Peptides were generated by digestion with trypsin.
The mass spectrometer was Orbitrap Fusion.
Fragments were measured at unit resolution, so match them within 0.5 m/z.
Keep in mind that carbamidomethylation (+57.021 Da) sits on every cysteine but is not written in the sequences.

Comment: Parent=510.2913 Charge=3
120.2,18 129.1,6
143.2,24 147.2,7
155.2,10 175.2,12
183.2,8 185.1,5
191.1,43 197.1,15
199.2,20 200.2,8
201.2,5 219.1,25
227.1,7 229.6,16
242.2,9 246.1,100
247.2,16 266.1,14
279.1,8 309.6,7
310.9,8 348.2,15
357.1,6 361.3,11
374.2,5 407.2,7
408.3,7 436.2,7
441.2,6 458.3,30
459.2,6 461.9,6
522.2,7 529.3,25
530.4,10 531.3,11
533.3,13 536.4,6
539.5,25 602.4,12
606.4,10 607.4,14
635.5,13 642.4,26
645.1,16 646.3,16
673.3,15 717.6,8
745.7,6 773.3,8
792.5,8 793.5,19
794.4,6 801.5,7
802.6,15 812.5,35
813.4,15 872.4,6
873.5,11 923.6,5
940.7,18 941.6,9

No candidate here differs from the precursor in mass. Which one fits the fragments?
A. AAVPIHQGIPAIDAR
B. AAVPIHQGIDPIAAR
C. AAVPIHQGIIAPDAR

C: AAVPIHQGIIAPDAR.

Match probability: 0.99
Peaks accounted for: 175.2 (y1+) | 246.1 (y2+) | 361.3 (y3+) | 458.3 (y4+) | 229.6 (y4++) | 529.3 (y5+) | 642.4 (y6+) | 812.5 (y8+) | 940.7 (y9+) | 539.5 (y10++) | 143.2 (b2+) | 242.2 (b3+) | 536.4 (b11++) | 441.2 (y4-NH3+) | 461.9 (y9-H2O++) | 635.5 (y12-H2O++) | 459.2 (y4+ 13C) | 530.4 (y5+ 13C) | 813.4 (y8+ 13C) | 941.6 (y9+ 13C)